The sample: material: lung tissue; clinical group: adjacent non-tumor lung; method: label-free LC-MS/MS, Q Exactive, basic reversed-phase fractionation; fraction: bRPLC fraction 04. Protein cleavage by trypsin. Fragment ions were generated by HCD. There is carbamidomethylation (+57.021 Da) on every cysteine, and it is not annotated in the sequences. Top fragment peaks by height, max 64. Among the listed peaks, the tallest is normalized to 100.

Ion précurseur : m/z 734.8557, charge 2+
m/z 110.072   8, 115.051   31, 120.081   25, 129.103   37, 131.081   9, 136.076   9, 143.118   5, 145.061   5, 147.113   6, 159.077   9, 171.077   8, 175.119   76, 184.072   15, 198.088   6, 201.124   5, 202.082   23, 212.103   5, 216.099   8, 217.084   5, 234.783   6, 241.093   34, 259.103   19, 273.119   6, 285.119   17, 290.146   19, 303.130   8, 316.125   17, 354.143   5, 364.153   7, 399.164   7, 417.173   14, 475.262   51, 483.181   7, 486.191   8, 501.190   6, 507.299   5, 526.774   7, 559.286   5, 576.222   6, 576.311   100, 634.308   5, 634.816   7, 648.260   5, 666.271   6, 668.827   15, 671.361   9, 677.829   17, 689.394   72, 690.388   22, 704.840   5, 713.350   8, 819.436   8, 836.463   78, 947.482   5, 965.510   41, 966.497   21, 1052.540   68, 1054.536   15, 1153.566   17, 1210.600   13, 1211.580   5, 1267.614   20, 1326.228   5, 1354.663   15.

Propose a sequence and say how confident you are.
[Carbamyl]-ASGGTSEFITGKDR [very high]

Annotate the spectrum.
115.051,b1
120.081,imm(F)
131.081,int GT-CO
145.061,int SG
159.077,int GT
175.119,y1
184.072,b2-H2O
198.088,int GGT-H2O
202.082,b2
216.099,int GGT
217.084,int SE
241.093,b3-H2O
259.103,b3
273.119,y2-NH3
290.146,y2
303.130,int SGGT
316.125,b4
364.153,int SEF
399.164,b5-H2O
417.173,b5
475.262,y4
486.191,b6-H2O
526.774,y9^2
559.286,y5-NH3
576.311,y5
668.827,y13-H2O^2
677.829,y13^2
689.394,y6
819.436,y7-NH3
836.463,y7
965.510,y8
1052.540,y9
1210.600,y11
1267.614,y12
1354.663,y13

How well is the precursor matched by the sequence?
The expected m/z is 734.8550, making the error +1.0 ppm.

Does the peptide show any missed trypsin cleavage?
1 skipped, after K12.

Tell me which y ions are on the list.
y1, y2, y4, y5, y6, y7, y8, y9, y11, y12 and y13.